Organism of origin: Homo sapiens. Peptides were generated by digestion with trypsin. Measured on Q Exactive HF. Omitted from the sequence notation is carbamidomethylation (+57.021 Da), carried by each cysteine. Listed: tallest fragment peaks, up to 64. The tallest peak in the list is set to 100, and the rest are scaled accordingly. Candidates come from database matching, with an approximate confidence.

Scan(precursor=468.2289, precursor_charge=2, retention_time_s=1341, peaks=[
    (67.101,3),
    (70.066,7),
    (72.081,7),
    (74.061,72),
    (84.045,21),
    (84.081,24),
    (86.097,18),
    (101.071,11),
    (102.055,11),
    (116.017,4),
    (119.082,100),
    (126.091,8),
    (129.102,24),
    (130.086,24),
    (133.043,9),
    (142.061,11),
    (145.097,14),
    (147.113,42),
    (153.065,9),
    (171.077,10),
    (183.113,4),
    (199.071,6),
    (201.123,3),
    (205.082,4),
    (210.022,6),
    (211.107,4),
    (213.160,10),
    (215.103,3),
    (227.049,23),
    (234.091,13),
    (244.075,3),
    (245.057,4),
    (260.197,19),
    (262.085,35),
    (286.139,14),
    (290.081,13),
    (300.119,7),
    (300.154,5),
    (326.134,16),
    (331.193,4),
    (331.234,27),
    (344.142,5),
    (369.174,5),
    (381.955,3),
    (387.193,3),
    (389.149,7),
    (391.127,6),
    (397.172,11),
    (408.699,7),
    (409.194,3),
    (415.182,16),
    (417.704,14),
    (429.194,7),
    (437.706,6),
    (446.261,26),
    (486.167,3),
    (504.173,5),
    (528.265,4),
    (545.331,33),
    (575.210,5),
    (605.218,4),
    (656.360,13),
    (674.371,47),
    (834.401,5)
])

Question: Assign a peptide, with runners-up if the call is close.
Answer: {"TCEVDALK": 0.99}

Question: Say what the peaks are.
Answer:
147.11,y1 +K
260.20,y2 +L
331.23,y3 +A
446.26,y4 +D
545.33,y5 +V
674.37,y6 +E
834.40,y7 +C
417.70,y7++
262.09,b2 +TC
391.13,b3 +E
605.22,b5 +VD
129.10,y1-H2O
130.09,y1-NH3
656.36,y6-H2O
408.70,y7-H2O++
409.19,y7-NH3++
244.08,b2-H2O
74.06,a1
234.09,a2
215.10,int(VD)
286.14,int(VDA)
290.08,int(CE)
300.15,int(DAL)
389.15,int(CEV)
415.18,int(EVDA)
504.17,int(CEVD)
72.08,immonium V
84.05,immonium E-H2O
84.08,immonium K-NH3
86.10,immonium L/I
102.06,immonium E
133.04,immonium C(cam)